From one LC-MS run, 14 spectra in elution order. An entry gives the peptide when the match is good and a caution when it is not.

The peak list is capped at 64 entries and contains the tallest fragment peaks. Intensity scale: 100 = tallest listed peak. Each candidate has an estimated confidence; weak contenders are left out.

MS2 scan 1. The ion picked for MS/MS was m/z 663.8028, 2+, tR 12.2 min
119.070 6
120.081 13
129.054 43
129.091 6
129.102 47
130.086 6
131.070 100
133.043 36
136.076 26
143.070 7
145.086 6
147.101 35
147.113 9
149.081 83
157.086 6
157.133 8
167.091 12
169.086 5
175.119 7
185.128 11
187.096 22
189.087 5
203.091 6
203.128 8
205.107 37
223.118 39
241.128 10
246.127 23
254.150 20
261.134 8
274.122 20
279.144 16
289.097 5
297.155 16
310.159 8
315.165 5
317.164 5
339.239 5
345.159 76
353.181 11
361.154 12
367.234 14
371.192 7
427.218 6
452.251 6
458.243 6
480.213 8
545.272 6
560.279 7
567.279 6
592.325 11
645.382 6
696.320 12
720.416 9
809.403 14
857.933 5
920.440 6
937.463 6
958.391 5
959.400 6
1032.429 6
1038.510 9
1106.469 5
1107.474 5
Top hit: GAC[+57.0215]TQIEDGTFK (0.90)
From protein: MIP17260p (Prip, D3DMU9) | Specificity: one end was not made by the enzyme | Order not fixed by the main ion series: G1-C3, G9-F11
Fragment assignments: 147.11 [y1]; 452.25 [y4]; 567.28 [y5]; 696.32 [y6]; 809.40 [y7]; 937.46 [y8]; 1038.51 [y9]; 289.10 [b3]; 129.10 [y1-H2O]; 130.09 [y1-NH3]; 920.44 [y8-NH3]; 120.08 [imm. F]; 133.04 [imm. C(cam)]

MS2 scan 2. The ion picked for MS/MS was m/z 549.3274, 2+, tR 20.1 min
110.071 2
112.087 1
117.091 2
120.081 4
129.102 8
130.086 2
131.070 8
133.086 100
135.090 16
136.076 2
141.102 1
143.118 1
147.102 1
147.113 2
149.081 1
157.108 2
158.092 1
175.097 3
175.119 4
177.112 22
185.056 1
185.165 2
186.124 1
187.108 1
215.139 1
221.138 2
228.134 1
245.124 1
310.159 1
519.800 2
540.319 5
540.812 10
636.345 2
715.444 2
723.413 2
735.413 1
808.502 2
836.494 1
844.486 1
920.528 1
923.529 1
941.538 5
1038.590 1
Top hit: RPQ[+0.9840]ILGGLSR (0.85); else something else (0.15)
Order not fixed by the main ion series: I4-G7
Fragment assignments: 175.12 [y1]; 715.44 [y7]; 844.49 [y8]; 941.54 [y9]; 723.41 [b7]; 836.49 [b8]; 923.53 [b9]; 157.11 [y1-H2O]; 158.09 [y1-NH3]; 245.12 [y2-NH3]; 808.50 [a8]; 540.32 [parent-H2O^2]; 540.81 [parent-NH3^2]; 112.09 [imm. R-NH3]

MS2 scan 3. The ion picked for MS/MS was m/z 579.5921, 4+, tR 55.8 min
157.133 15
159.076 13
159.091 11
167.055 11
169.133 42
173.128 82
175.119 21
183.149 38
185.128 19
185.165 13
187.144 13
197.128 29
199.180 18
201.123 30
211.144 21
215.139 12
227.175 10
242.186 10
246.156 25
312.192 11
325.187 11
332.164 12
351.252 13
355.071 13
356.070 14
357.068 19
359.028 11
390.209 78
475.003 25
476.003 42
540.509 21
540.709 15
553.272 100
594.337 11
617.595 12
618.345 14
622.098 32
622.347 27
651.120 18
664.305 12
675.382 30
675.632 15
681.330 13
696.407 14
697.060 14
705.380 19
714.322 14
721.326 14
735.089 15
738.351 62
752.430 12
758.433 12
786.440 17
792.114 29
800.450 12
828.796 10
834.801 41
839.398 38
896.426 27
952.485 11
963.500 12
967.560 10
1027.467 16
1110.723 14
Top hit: [+57.0215]-VPLTSALKAKILALTGQYGTGR (0.10); else VPLTSALK[+57.0215]AKILALTGQYGTGR (0.10); else VPLTSALKAK[+57.0215]ILALTGQYGTGR (0.10); else something else (0.70)
The doubt is over which residue is modified.
Fragment assignments for the leading candidate: 175.12 [y1]; 390.21 [y4]; 553.27 [y5]; 681.33 [y6]; 738.35 [y7]; 839.40 [y8]; 952.49 [y9]; 664.31 [y6-NH3]; 332.16 [y6-H2O^2]; 721.33 [y7-NH3]; 312.19 [int PLT]

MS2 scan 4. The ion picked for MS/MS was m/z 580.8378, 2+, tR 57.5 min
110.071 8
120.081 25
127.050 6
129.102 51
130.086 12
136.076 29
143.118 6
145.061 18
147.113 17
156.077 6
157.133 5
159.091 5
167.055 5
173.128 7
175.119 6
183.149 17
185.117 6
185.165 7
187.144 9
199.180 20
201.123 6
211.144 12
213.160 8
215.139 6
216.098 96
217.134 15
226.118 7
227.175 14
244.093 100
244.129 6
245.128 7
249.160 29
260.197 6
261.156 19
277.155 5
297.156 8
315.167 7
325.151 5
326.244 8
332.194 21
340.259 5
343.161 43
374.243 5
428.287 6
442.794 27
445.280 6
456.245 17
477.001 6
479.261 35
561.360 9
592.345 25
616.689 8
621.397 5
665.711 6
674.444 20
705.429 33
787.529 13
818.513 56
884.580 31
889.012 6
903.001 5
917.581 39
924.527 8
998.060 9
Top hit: [+57.0215]-DAVLLIFANK (0.70); else something else (0.30)
Fragment assignments: 147.11 [y1]; 261.16 [y2]; 332.19 [y3]; 479.26 [y4]; 592.35 [y5]; 705.43 [y6]; 818.51 [y7]; 917.58 [y8]; 244.09 [b2]; 343.16 [b3]; 456.25 [b4]; 129.10 [y1-H2O]; 130.09 [y1-NH3]; 244.13 [y2-NH3]; 325.15 [b3-H2O]; 145.06 [a1]; 216.10 [a2]; 315.17 [a3]; 185.17 [int VL-CO]; 199.18 [int LL-CO]; 213.16 [int VL]; 227.18 [int LL]; 326.24 [int VLL]; 340.26 [int LLI]; 374.24 [int LIF]; 445.28 [int LIFA]; 120.08 [imm. F]

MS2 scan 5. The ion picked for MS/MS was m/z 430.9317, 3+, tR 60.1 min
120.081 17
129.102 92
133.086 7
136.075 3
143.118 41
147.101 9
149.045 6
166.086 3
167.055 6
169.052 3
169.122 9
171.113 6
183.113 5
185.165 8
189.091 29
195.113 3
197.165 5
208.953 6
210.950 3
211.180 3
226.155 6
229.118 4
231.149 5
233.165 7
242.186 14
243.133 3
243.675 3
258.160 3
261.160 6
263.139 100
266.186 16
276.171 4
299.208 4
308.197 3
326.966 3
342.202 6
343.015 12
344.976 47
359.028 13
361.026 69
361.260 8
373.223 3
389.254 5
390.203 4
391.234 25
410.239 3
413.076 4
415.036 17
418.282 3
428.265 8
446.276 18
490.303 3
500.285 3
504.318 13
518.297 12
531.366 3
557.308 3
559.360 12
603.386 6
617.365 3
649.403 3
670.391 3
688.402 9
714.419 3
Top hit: GIKFLEVIKPF (0.99)
From protein: DSec61alpha (Sec61alpha, Q8STG9) | Specificity: one end was not made by the enzyme | Order not fixed by the main ion series: G1-I2
Fragment assignments: 166.09 [y1]; 263.14 [y2]; 391.23 [y3]; 504.32 [y4]; 603.39 [y5]; 171.11 [b2]; 299.21 [b3]; 446.28 [b4]; 559.36 [b5]; 688.40 [b6]; 373.22 [y3-H2O]; 714.42 [y6-H2O]; 428.27 [b4-H2O]; 670.39 [b6-H2O]; 143.12 [a2]; 418.28 [a4]; 531.37 [a5]; 342.20 [int LEV]; 389.25 [int IKF]; 390.20 [int FLE]; 518.30 [int KFLE]; 120.08 [imm. F]

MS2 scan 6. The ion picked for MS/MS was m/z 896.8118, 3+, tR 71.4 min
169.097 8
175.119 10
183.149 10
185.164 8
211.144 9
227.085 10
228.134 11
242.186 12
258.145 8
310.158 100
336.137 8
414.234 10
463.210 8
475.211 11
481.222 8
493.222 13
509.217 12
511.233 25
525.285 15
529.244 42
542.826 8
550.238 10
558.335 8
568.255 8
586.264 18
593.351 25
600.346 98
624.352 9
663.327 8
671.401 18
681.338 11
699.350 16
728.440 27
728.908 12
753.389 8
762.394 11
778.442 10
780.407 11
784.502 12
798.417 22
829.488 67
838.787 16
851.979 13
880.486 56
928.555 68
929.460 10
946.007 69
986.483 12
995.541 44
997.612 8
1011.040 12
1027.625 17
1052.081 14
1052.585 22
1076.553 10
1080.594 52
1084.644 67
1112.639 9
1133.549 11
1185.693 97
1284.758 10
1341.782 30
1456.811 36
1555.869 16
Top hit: SSK[+226.0776]GLVMGFVDGVTGVVTKPVTGAR (0.90)
From protein: Intermembrane lipid transfer protein Vps13 (Vps13, A1Z713) | Order not fixed by the main ion series: P20-A24
Fragment assignments: 175.12 [y1]; 600.35 [y6]; 728.44 [y7]; 829.49 [y8]; 928.56 [y9]; 1027.63 [y10]; 1084.64 [y11]; 542.83 [y11^2]; 1185.69 [y12]; 593.35 [y12^2]; 1284.76 [y13]; 1341.78 [y14]; 671.40 [y14^2]; 1456.81 [y15]; 728.91 [y15^2]; 1555.87 [y16]; 778.44 [y16^2]; 851.98 [y17^2]; 880.49 [y18^2]; 946.01 [y19^2]; 995.54 [y20^2]; 1052.08 [y21^2]; 1080.59 [y22^2]; 838.79 [y23^3]; 529.24 [b3]; 586.26 [b4]; 699.35 [b5]; 798.42 [b6]; 929.46 [b7]; 986.48 [b8]; 1133.55 [b9]; 511.23 [b3-H2O]; 568.26 [b4-H2O]; 681.34 [b5-H2O]; 780.41 [b6-H2O]; 258.15 [int GVT]; 336.14 [int MGF]; 525.29 [int K[+226.0776]GL]; 624.35 [int K[+226.0776]GLV]; 1052.59 [y21^2 13C]

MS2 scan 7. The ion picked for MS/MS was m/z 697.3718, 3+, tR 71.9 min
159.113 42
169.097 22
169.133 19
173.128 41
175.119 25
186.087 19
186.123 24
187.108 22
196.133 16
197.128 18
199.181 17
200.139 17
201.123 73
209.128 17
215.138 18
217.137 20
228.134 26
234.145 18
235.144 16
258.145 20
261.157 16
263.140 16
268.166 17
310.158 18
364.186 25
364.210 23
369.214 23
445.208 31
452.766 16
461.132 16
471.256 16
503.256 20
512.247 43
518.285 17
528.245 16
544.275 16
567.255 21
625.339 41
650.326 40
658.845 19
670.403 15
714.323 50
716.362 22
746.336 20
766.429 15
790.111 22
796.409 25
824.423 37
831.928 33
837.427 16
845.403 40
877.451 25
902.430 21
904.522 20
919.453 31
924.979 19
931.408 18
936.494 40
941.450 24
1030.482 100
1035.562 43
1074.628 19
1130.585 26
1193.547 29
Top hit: FIHNLPDVVINIFTSGM[+15.9949]R as its M+1 isotope (0.99)
From protein: Lethal (3) 80Fj, isoform A (l(3)80Fj, Q7PLL6) | Order not fixed by the main ion series: F1-I2, H3-L5, P6-D7, N11-I12, T14-M17
Fragment assignments: 175.12 [y1]; 567.26 [y5]; 714.32 [y6]; 941.45 [y8]; 261.16 [b2]; 625.34 [b5]; 837.43 [b7]; 936.49 [b8]; 1035.56 [b9]; 518.29 [b9^2]; 503.26 [y5-CH4SO]; 650.33 [y6-CH4SO]; 877.45 [y8-CH4SO]

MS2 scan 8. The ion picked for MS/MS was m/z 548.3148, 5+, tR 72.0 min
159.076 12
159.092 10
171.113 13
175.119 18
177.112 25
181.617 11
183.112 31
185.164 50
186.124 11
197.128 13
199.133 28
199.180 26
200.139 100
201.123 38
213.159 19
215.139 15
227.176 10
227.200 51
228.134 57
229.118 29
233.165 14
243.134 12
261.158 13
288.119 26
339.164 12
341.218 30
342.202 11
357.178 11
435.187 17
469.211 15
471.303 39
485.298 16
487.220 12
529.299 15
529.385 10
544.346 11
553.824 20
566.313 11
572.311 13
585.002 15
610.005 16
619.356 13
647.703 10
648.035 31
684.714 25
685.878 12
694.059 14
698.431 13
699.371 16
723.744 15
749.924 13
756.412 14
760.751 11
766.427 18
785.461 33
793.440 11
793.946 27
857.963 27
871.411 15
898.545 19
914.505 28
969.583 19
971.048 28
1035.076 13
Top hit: NLLVEVQLLESKTYHALSNLPKAR as its M+1 isotope (0.99)
From protein: 26S proteasome non-ATPase regulatory subunit 11 (Rpn6, Q7KLV9) | Order not fixed by the main ion series: N1-L2, E5-V6, T13-Y14, N19-L20, P21-A23
Fragment assignments: 175.12 [y1]; 471.30 [y4]; 698.43 [y6]; 785.46 [y7]; 898.55 [y8]; 969.58 [y9]; 485.30 [y9^2]; 553.82 [y10^2]; 685.88 [y12^2]; 749.92 [y13^2]; 793.44 [y14^2]; 529.30 [y14^3]; 857.96 [y15^2]; 572.31 [y15^3]; 914.51 [y16^2]; 610.01 [y16^3]; 971.05 [y17^2]; 647.70 [y17^3]; 1035.08 [y18^2]; 766.43 [y20^3]; 228.13 [b2]; 341.22 [b3]; 200.14 [a2]; 183.11 [int LS-H2O]; 185.16 [int LV-CO]; 199.18 [int LL-CO]; 201.12 [int LS]; 213.16 [int LV]; 215.14 [int LE-CO]; 227.18 [int LL]; 229.12 [int VE]; 243.13 [int LE]; 339.16 [int EVQ-H2O]; 342.20 [int LVE]; 357.18 [int EVQ]; 648.04 [y17^3 13C]; 793.95 [y14^2 13C]

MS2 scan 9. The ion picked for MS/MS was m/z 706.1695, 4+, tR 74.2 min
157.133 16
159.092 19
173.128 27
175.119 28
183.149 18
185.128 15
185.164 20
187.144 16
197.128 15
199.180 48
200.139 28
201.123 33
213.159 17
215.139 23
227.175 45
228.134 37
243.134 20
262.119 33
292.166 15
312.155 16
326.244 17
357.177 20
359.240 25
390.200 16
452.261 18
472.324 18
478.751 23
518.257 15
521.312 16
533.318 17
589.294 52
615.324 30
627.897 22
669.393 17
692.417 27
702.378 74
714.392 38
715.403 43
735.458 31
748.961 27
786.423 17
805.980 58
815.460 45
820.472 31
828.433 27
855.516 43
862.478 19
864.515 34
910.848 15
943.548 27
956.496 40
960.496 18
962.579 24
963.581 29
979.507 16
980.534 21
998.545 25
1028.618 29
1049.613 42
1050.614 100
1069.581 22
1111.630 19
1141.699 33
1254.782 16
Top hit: IAKIENLDTLVNLEILSLQANRIVK as its M+1 isotope (0.90)
From protein: Dynein axonemal assembly factor 1 homolog (sds22, Q9U3W5) | Order not fixed by the main ion series: I1-A2, K3-N6, L7-D8, S17-K25
Fragment assignments: 1028.62 [y9]; 1141.70 [y10]; 1254.78 [y11]; 627.90 [y11^2]; 692.42 [y12^2]; 748.96 [y13^2]; 805.98 [y14^2]; 855.52 [y15^2]; 962.58 [y17^2]; 185.13 [b2]; 669.39 [b6]; 998.55 [b9]; 1111.63 [b10]; 980.53 [b9-H2O]; 157.13 [a2]; 357.18 [int IEN]

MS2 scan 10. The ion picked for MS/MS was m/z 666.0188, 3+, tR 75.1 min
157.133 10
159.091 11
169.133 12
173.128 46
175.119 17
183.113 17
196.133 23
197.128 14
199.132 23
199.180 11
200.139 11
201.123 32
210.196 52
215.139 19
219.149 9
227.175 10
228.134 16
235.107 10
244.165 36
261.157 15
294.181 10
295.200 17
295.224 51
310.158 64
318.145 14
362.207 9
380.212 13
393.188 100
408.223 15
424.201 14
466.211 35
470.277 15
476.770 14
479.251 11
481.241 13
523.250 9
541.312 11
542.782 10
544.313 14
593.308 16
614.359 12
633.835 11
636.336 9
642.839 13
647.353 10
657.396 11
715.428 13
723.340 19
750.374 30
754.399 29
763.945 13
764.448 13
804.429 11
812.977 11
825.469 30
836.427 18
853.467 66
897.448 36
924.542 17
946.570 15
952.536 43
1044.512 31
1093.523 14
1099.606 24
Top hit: NSLRPWVVFFNIN[+0.9840]NFK (0.95)
Order not fixed by the main ion series: N1-W6, F15-K16
Fragment assignments: 294.18 [y2]; 408.22 [y3]; 523.25 [y4]; 636.34 [y5]; 750.37 [y6]; 897.45 [y7]; 1044.51 [y8]; 754.40 [b6]; 853.47 [b7]; 952.54 [b8]; 476.77 [b8^2]; 1099.61 [b9]; 310.16 [y5-NH3^2]; 825.47 [a7]; 924.54 [a8]; 159.09 [imm. W]

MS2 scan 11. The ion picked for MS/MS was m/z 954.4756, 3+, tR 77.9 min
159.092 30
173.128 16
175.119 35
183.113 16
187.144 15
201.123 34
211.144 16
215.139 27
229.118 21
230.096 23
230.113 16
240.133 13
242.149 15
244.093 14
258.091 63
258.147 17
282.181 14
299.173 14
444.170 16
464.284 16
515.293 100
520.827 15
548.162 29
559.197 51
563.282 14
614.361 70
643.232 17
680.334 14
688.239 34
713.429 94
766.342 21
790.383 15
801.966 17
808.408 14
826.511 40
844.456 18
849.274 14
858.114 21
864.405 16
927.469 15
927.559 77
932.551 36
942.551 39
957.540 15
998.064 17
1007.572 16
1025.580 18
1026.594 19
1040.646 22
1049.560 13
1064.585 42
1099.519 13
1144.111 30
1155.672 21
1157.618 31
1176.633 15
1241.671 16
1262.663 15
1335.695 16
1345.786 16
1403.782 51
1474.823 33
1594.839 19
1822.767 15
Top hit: C[+39.9949]FPC[+57.0215]WDEPAIKATFDITLVVPKDR (0.70); else something else (0.30)
Fragment assignments: 175.12 [y1]; 515.29 [y4]; 258.15 [y4^2]; 614.36 [y5]; 713.43 [y6]; 826.51 [y7]; 927.56 [y8]; 464.28 [y8^2]; 1040.65 [y9]; 520.83 [y9^2]; 1155.67 [y10]; 1403.78 [y12]; 1474.82 [y13]; 801.97 [y14^2]; 942.55 [y17^2]; 1064.59 [y19^2]; 1157.62 [y20^2]; 548.16 [b4]; 849.27 [b6]; 299.17 [y5-NH3^2]; 998.06 [y18-H2O^2]; 187.14 [int IT-CO]; 201.12 [int DI-CO]; 215.14 [int IT]; 229.12 [int DI]; 230.10 [int PC[+57.0215]-CO]; 258.09 [int PC[+57.0215]]; 282.18 [int PAI]; 444.17 [int PC[+57.0215]W]; 559.20 [int PC[+57.0215]WD]; 688.24 [int PC[+57.0215]WDE]; 159.09 [imm. W]

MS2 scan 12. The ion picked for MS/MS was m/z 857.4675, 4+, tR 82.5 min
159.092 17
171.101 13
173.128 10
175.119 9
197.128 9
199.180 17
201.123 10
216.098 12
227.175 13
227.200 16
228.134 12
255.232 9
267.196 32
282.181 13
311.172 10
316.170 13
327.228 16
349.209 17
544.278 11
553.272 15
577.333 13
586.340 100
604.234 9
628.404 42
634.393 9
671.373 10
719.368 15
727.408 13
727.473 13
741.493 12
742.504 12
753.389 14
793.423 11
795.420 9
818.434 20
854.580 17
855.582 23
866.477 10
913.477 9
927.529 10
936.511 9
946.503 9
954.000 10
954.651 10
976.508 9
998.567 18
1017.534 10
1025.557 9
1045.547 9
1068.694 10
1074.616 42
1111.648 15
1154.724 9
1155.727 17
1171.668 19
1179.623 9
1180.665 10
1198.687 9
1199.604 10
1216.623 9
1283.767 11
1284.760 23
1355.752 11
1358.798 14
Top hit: APLIGLGTFGAISWNTDLVGSPSPPSYVPSALLK as its M+1 isotope (0.90)
From protein: GM04645p (Ugt302C1, Q9VGT3) | Order not fixed by the main ion series: A1-L3, I4-G10, W14-S21, P22-S23, P25-Y27, P29-K34
Fragment assignments: 628.40 [y6]; 727.47 [y7]; 1074.62 [y10]; 1171.67 [y11]; 586.34 [y11^2]; 1355.75 [y13]; 282.18 [b3]; 927.53 [b10]; 998.57 [b11]; 1111.65 [b12]; 1198.69 [b13]; 577.33 [y11-H2O^2]; 1180.67 [b13-H2O]; 228.13 [int GLG]; 544.28 [int PPSYV]; 159.09 [imm. W]

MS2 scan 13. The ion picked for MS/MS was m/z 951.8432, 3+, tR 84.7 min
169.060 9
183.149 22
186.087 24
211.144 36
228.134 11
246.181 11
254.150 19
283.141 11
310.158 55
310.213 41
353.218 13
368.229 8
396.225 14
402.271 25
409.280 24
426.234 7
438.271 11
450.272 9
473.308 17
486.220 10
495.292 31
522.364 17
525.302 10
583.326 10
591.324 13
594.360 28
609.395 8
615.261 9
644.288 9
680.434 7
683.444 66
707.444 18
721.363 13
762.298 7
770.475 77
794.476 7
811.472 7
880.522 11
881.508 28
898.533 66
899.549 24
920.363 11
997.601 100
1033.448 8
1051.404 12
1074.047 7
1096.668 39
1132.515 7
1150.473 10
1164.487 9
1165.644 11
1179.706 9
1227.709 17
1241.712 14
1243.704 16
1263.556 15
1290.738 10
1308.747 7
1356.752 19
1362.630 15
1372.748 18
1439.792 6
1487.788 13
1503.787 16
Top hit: GQPLVVLSAM[+15.9949]K[+226.0776]MEMVVQSPLAGVVK (0.45); else GQPLVVLSAMK[+226.0776]M[+15.9949]EMVVQSPLAGVVK (0.30); else GQPLVVLSAMK[+226.0776]MEM[+15.9949]VVQSPLAGVVK (0.15)
The doubt is over which residue is modified.
Fragment assignments for the leading candidate: 246.18 [y2]; 402.27 [y4]; 473.31 [y5]; 683.44 [y7]; 770.48 [y8]; 898.53 [y9]; 997.60 [y10]; 1096.67 [y11]; 1227.71 [y12]; 1356.75 [y13]; 1487.79 [y14]; 1074.05 [y18^2]; 186.09 [b2]; 283.14 [b3]; 396.23 [b4]; 495.29 [b5]; 594.36 [b6]; 707.44 [b7]; 794.48 [b8]; 880.52 [y9-H2O]; 881.51 [y9-NH3]; 169.06 [b2-NH3]; 368.23 [a4]; 183.15 [int PL-CO]; 211.14 [int PL]; 228.13 [int VQ]; 310.21 [int PLV]; 409.28 [int PLVV]; 426.23 [int QSPL]; 438.27 [int QPLV]; 486.22 [int K[+226.0776]M]; 522.36 [int PLVVL]; 609.40 [int PLVVLS]; 615.26 [int K[+226.0776]ME]; 762.30 [int M[+15.9949]K[+226.0776]ME]

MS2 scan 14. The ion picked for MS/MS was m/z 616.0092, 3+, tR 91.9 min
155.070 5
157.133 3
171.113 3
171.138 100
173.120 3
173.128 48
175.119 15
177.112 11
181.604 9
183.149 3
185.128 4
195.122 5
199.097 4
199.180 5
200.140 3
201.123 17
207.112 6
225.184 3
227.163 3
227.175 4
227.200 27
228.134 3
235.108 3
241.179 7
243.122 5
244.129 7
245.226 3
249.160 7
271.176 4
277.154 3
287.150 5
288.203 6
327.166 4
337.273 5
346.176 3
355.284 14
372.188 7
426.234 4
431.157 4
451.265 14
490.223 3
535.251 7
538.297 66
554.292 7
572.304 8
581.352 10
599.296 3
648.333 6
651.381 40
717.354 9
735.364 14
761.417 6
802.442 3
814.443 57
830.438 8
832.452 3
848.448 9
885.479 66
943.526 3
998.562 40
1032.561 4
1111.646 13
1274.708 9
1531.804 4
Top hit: TVSGVQYLLAYLSYIR (0.99)
From protein: Signal recognition particle subunit SRP68 (Srp68, Q9VSS2) | Specificity: one end was not made by the enzyme | Order not fixed by the main ion series: T1-V2, S3-Q6
Fragment assignments: 175.12 [y1]; 288.20 [y2]; 451.27 [y3]; 538.30 [y4]; 651.38 [y5]; 814.44 [y6]; 885.48 [y7]; 998.56 [y8]; 1111.65 [y9]; 1274.71 [y10]; 201.12 [b2]; 572.30 [b6]; 735.36 [b7]; 848.45 [b8]; 1032.56 [b10]; 271.18 [y2-NH3]; 327.17 [b4-H2O]; 426.23 [b5-H2O]; 554.29 [b6-H2O]; 717.35 [b7-H2O]; 830.44 [b8-H2O]; 943.53 [b9-H2O]; 173.13 [a2]; 157.13 [int LA-CO]; 185.13 [int LA]; 199.18 [int LL-CO]; 200.14 [int VQ-CO]; 207.11 [int AY-CO]; 227.18 [int LL]; 228.13 [int VQ]; 235.11 [int AY]; 244.13 [int VSG]; 249.16 [int YL-CO]; 277.15 [int YL]; 372.19 [int SGVQ]

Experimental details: The sample originates from Drosophila melanogaster. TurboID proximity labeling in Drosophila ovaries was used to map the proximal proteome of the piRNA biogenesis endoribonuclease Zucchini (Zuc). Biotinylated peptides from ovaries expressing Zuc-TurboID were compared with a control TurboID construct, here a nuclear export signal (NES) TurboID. Recorded for this sample: material: ovary; genotype: transgenic Zucchini-TurboID; treatment: bait: Zucchini-TurboID; extract: streptavidin-enriched biotinylated peptides. Digestion enzyme: trypsin. Instrument: Orbitrap Eclipse; fragmentation: HCD.